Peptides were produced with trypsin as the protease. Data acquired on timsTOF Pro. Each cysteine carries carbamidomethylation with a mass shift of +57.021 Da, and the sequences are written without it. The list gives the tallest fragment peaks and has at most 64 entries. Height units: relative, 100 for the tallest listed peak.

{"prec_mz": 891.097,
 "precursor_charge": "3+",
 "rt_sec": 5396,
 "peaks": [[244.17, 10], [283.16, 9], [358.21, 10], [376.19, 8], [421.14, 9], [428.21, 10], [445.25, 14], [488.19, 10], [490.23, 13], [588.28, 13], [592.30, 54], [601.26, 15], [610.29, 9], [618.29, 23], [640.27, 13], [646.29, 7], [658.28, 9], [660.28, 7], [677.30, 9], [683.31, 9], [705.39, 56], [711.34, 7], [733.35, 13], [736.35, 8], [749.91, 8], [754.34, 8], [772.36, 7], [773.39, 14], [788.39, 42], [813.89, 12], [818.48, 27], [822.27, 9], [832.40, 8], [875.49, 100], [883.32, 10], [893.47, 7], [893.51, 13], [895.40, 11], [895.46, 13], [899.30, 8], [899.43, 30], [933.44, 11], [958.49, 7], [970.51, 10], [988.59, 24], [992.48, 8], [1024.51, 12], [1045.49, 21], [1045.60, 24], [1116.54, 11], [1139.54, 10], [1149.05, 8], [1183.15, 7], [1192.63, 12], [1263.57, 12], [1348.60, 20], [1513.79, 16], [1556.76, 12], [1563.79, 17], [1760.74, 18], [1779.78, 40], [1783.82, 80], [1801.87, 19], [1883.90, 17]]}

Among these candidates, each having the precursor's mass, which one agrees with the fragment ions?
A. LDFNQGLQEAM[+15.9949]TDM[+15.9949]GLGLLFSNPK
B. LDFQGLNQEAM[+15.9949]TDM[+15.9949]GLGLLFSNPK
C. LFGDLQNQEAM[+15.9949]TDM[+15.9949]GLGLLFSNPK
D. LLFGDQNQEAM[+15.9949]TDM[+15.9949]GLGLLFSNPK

LDFNQGLQEAM[+15.9949]TDM[+15.9949]GLGLLFSNPK, option A.

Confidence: near certain, 99%
Peaks accounted for:
y2 244.17
y3 358.21
y4 445.25
y5 592.30
y6 705.39
y7 818.48
y8 875.49
y9 988.59
y10 1045.60
y11 1192.63
y15^2+ 813.89
y17 1883.90
b3 376.19
b4 490.23
b5 618.29
b7 788.39
b9 1045.49
b10 1116.54
b11 1263.57
y4-NH3 428.21
y17-H2O^2+ 933.44
y21-H2O^2+ 1139.54
b5-NH3 601.26
b6-NH3 658.28
b8-NH3 899.43
b16-NH3 1779.78
internal TDM[+15.9949]G 421.14